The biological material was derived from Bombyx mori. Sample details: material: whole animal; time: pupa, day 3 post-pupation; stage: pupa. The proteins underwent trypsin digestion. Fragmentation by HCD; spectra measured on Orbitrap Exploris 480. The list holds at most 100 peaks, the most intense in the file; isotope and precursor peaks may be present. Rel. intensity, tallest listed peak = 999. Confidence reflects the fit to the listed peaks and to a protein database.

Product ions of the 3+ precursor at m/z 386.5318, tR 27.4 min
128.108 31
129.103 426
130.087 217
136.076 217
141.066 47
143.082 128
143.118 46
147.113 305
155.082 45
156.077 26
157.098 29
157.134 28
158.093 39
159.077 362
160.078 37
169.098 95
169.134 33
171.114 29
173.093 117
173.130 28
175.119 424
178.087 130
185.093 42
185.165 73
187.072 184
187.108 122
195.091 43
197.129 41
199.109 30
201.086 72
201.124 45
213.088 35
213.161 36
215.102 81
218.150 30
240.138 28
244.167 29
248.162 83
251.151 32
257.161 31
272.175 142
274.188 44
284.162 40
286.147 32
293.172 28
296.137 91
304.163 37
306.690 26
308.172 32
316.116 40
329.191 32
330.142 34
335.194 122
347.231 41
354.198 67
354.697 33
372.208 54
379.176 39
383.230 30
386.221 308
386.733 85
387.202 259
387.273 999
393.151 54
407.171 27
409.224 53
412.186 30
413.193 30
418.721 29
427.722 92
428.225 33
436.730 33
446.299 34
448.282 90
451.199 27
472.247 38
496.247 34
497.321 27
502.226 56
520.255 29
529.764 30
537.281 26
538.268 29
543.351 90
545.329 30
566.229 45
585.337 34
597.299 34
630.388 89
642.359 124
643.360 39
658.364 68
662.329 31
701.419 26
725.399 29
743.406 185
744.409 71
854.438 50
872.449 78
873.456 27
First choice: VDAETGHISTK - near certain
Chemical formula: C48H80N14O19 | Calculated mass: 1156.5724 Da | Error: +1.0 ppm | Bonds covered: 10 of 10 | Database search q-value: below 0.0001 | Measured neutral mass: 1156.574 Da
Labelled peaks: 147.113 [y1] | 248.162 [y2] | 335.194 [y3] | 448.282 [y4] | 585.337 [y5] | 293.172 [y5 2+] | 642.359 [y6] | 743.406 [y7] | 372.208 [y7 2+] | 872.449 [y8] | 436.730 [y8 2+] | 472.247 [y9 2+] | 529.764 [y10 2+] | 215.102 [b2] | 129.103 [y1-H2O] | 130.087 [y1-NH3] | 725.399 [y7-H2O] | 854.438 [y8-H2O] | 427.722 [y8-H2O 2+] | 187.108 [a2] | 296.137 [internal TGH] | 308.172 [internal GHI] | 316.116 [internal DAE] | 428.225 [y8-H2O 2+ iso1] | 643.360 [y6 iso1] | 744.409 [y7 iso1] | 873.456 [y8 iso1]